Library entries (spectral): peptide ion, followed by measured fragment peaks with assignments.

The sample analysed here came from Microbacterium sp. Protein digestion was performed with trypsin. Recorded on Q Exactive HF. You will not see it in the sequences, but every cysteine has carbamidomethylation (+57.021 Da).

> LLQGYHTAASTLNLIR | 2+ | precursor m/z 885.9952
129.10 14
136.08 16 imm(Y)
175.12 100 y(1)
186.09 18 int. QG
199.18 50 a(2)
213.31 18
227.18 23 b(2)
239.11 13 int. HT
242.15 16 int. LQ
288.20 16 y(2)
355.23 19 b(3)
387.27 41
547.33 16
684.39 14 a(6)
712.39 17 b(6)
816.50 19 y(7)
888.53 17
958.57 71 y(9)
1059.61 70 y(10)
1060.61 98
1196.67 20 y(11)
1197.67 77
1203.65 60
1417.76 63
Match probability: 0.99

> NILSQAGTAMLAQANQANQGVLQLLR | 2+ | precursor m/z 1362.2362
200.14 44 a(2)
228.13 73 b(2)
288.20 19 y(2)
341.22 42 b(3)
401.29 15 y(3)
529.35 23 y(4)
627.35 17 b(6)
642.44 21 y(5)
798.53 19 y(7)
926.57 14 y(8)
1040.62 47 y(9)
1111.67 16 y(10)
1353.77 22 y(12)
1354.76 22 y(12) isotope
1424.80 48 y(13)
1425.80 72 y(13) isotope
1552.87 48 y(14)
1553.87 66 y(14) isotope
1623.90 63 y(15)
1624.91 100 y(15) isotope
1736.99 20 y(16)
1737.99 74
1869.02 62
1940.07 20
2098.15 35
2169.13 21
Match probability: 0.99